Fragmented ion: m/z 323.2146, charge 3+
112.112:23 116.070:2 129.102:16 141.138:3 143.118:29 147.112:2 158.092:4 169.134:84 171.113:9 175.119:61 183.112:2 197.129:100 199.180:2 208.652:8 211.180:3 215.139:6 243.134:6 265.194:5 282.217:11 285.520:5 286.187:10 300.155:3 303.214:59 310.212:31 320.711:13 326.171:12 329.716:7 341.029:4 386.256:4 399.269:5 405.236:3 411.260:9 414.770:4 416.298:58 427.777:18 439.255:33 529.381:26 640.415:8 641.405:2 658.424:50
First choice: [Delta:H(2)C(2)]-IGIEIIKR (confidence 0.85); alternatively something else (confidence 0.15)
Mods: an acetaldehyde adduct on the N-terminus; Matched intensity: 90%; Backbone bonds with an ion: 7 of 7; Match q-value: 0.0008; From protein: 60 kDa heat shock protein, mitochondrial (HSPD1, P10809); Protein positions: 463-470; Organism: Homo sapiens; Order not fixed by the main ion series: none
Peak annotations:
a1: 112.112
int. GI-28: 143.118
y1-17: 158.092
a2: 169.134
int. GI: 171.113
y1: 175.119
b2: 197.129
y3^2+: 208.652
int. IE-28: 215.139
int. IE: 243.134
y4^2+: 265.194
a3: 282.217
y2-17: 286.187
int. GIE: 300.155
y2: 303.214
b3: 310.212
y5-18^2+: 320.711
y5^2+: 329.716
y6^2+: 386.256
y3-17: 399.269
a4: 411.260
y7^2+: 414.770
y3: 416.298
b4: 439.255
y4: 529.381
y5-18: 640.415
y5-17: 641.405
y5: 658.424

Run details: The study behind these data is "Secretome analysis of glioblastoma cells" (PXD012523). Sample source (organism): Homo sapiens. The study asks which proteins glioblastoma cells secrete under hypoxia in a PERK-dependent way. Conditioned serum-free media from LN308 cells were collected after 72 h under hypoxia or normoxia, with or without the PERK inhibitor GSK2606414, and analysed by label-free shotgun proteomics. Sample conditions: strain: LN308 glioblastoma cell line; material: conditioned medium (secretome); medium: serum-free DMEM; extract: ethanol-precipitated proteins, tryptic digest. The digesting enzyme was trypsin. Which instrument and fragmentation? Q Exactive and HCD.